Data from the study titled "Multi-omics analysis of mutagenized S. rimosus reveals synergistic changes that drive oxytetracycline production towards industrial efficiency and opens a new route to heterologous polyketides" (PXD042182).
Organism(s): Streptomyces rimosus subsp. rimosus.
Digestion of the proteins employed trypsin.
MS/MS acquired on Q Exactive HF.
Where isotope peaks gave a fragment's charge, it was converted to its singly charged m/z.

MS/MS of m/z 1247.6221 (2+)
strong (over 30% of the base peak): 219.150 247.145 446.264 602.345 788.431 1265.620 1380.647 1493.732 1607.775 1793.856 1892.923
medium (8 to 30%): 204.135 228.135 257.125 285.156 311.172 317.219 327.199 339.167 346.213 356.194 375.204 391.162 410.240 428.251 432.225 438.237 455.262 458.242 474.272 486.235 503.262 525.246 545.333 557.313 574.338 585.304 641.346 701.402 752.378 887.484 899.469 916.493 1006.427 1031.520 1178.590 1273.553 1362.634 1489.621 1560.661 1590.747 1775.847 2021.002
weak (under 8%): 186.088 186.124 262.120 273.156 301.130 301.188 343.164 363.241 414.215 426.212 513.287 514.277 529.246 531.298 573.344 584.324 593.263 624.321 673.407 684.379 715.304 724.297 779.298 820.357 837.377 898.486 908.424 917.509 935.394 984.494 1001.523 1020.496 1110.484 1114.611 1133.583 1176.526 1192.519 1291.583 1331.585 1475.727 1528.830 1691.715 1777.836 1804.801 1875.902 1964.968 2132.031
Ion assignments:
y15	1793.856
b2	247.145
y12	1380.647
y14	1607.775
y7	788.431
y11	1265.620
y4	446.264
a2	219.150
y13	1493.732
VQGA internal	356.194
b4	474.272
VQ internal	228.135
y8-17	899.469
FVQ internal	375.204
y3	317.219
y2	204.135
y9	1031.520
QGA internal	257.125
b3	346.213
y4-18	428.251
y8	916.493
b6-17	585.304
b7	701.402
y10	1178.590
y14-17	1590.747
FDQ internal	391.162
y15-18	1775.847
y5	545.333
VQG internal	285.156
y18	2021.002
FVQG internal	432.225
b8	887.484
y12-18	1362.634
b10	1114.611
b9	1001.523
QG internal	186.088
y2-18	186.124
WNI internal	414.215
WN internal	301.130
b5	531.298
y19-17	2132.031
y13-18	1475.727
a7	673.407
WNID internal	529.246
b6-18	584.324
b5-18	513.287
NID internal	343.164
b7-17	684.379
y8-18	898.486
b9-17	984.494
First choice: VFVQGAVWNIDSFDQWGVELGK
Est. probability: 99%
Chemical formula: C117H168N28O33; Monoisotopic mass: 2493.2329 Da; Precursor mass error: -1.3 ppm; Share of listed intensity explained: 66%; Order not shown by the fragments: V1-F2, A6-V7, W16-G17, G21-K22